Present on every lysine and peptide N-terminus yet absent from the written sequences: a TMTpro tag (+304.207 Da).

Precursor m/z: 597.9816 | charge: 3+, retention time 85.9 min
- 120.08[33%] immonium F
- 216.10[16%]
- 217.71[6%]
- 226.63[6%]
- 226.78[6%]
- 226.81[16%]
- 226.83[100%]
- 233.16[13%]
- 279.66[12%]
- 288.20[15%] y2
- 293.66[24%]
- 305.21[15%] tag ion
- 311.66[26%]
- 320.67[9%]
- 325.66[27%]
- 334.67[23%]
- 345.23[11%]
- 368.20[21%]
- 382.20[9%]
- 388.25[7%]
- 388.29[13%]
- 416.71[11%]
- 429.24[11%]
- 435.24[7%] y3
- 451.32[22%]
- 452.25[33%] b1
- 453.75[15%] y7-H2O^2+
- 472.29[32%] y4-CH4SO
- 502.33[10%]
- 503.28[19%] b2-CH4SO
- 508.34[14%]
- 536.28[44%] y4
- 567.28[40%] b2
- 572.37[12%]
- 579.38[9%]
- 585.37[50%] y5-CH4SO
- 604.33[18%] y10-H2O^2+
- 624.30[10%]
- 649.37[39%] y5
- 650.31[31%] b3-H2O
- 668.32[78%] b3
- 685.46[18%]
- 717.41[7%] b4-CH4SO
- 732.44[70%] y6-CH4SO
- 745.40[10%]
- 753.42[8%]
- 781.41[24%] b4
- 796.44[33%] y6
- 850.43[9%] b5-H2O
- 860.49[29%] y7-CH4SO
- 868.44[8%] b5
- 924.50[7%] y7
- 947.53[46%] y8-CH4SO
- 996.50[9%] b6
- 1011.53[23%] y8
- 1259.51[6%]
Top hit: M[+15.9949]DTISQFLTM[+15.9949]IR - confident
Chemical formula: C71[13C]7H131N17[15N]2O24S2
Monoisotopic mass: 1790.9231 Da
Matched intensity: 60%
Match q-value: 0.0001
Protein's organism: Bdellovibrio bacteriovorus

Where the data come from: The sample was prepared from Bdellovibrio bacteriovorus HD100. Conditions of this sample: strain: HD100 and K-12 MG1655; material: cell pellet; genotype: wild type; medium: Ca/HEPES buffer. Cleaved with trypsin. Data acquired on Orbitrap Fusion Lumos.